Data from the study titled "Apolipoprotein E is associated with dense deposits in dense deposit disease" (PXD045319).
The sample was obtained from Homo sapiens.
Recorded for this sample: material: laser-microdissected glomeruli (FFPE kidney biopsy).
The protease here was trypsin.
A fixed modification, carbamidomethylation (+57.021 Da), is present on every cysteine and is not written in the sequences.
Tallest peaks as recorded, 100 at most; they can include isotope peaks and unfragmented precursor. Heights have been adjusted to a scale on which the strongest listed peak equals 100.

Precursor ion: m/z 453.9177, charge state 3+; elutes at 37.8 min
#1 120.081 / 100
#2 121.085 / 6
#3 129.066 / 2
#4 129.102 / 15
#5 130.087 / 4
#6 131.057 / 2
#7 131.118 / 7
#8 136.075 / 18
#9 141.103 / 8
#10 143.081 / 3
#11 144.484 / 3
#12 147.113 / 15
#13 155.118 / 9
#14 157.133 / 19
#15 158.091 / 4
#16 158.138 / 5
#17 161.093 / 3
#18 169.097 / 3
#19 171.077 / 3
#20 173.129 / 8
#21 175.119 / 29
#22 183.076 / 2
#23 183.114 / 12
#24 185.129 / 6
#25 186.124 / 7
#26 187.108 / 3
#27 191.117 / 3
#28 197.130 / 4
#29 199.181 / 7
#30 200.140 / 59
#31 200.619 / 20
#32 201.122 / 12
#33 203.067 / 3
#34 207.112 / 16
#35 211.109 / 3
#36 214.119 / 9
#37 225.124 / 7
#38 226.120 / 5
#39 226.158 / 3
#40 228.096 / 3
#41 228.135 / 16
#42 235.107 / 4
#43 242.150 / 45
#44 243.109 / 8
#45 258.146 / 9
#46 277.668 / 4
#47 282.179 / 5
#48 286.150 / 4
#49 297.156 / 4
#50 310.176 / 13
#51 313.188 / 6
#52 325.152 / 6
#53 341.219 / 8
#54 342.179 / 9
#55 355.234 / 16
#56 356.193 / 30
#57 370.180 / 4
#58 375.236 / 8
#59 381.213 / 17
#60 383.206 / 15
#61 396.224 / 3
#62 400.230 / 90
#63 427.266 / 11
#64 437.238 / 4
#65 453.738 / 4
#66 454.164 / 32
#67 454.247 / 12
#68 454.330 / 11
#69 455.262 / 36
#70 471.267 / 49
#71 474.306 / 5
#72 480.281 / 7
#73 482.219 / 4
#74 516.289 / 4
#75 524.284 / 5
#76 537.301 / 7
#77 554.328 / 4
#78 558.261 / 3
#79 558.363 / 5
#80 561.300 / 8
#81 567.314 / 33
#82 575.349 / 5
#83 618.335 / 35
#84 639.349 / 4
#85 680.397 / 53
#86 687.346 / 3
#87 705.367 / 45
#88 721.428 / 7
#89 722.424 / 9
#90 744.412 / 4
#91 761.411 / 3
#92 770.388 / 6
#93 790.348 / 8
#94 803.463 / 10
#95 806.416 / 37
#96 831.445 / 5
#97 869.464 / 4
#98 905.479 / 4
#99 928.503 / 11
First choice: IQNVVTSFAPQR [high, 99%]
Modified residues: none
Chemical formula: C60H98N18O18
Calculated mass: 1358.7306 Da
Explained intensity: 50%
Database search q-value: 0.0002
Source protein: Laminin subunit beta-2 (LAMB2, P55268)
Observed mass: 1358.731 Da
Order taken from the database: I1-Q2, P10-Q11
Annotated peaks: 120.08 [immonium F], 121.09 [immonium F isotope], 141.10 [int. AP-CO], 158.09 [y1-NH3], 169.10 [int. AP], 173.13 [int. VT-CO], 175.12 [y1], 183.11 [int. VT-H2O], 200.62 [y3++], 201.12 [int. VT], 207.11 [int. SF-CO], 214.12 [int. NV], 225.12 [b2-NH3], 226.12 [int. PQ], 235.11 [int. SF], 242.15 [b2], 243.11 [int. QN], 286.15 [y2-NH3], 297.16 [int. APQ], 313.19 [int. NVV], 342.18 [int. QNV], 356.19 [b3], 383.21 [y3-NH3], 400.23 [y3], 471.27 [y4], 537.30 [b5-NH3], 554.33 [b5], 618.34 [y5], 705.37 [y6], 806.42 [y7], 905.48 [y8]
Another precursor seems to contribute: KGPEGLGFTVVTR, 3+, precursor 454.26. Ions: 186.12 [b2], 375.24 [y3], 474.31 [y4], 575.35 [y5], 639.35 [b7], 722.42 [y6]